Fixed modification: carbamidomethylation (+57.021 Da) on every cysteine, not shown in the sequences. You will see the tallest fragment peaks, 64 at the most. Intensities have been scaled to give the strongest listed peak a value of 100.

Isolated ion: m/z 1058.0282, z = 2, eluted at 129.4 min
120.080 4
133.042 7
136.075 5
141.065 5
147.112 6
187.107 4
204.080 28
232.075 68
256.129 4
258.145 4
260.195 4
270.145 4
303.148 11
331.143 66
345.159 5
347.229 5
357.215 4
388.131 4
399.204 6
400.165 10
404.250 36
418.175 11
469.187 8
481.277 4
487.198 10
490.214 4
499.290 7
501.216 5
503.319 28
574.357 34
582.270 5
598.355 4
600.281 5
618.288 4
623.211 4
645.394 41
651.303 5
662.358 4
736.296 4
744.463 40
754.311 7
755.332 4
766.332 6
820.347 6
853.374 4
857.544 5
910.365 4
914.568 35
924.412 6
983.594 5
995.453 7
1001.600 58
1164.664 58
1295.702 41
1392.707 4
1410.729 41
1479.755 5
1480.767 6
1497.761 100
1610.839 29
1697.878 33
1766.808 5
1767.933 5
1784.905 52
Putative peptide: CAVSSLSDMYSGIVAAVGSLK 99%
Monoisotopic mass: 2114.0388 Da
Cleavages seen: 19 of 20
Residues whose order the peaks leave open: C1-A2
Fragment annotation:
m/z 147.112: y1
m/z 260.195: y2
m/z 347.229: y3
m/z 404.250: y4
m/z 503.319: y5
m/z 574.357: y6
m/z 645.394: y7
m/z 744.463: y8
m/z 857.544: y9
m/z 914.568: y10
m/z 1001.600: y11
m/z 1164.664: y12
m/z 1295.702: y13
m/z 1410.729: y14
m/z 1497.761: y15
m/z 1610.839: y16
m/z 1697.878: y17
m/z 1784.905: y18
m/z 232.075: b2
m/z 331.143: b3
m/z 418.175: b4
m/z 618.288: b6
m/z 820.347: b8
m/z 983.594: y11-H2O
m/z 1392.707: y14-H2O
m/z 1479.755: y15-H2O
m/z 400.165: b4-H2O
m/z 487.198: b5-H2O
m/z 600.281: b6-H2O
m/z 133.042: a1
m/z 204.080: a2
m/z 303.148: a3
m/z 187.107: internal-VS
m/z 258.145: internal-AVS
m/z 357.215: internal-SGIV
m/z 136.075: imm Y
m/z 1480.767: y15-H2O isotope

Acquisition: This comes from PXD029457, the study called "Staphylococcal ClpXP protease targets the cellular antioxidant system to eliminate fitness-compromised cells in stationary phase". Species: Staphylococcus aureus. Peptides were produced with trypsin as the protease. The instrument was Orbitrap Fusion Lumos.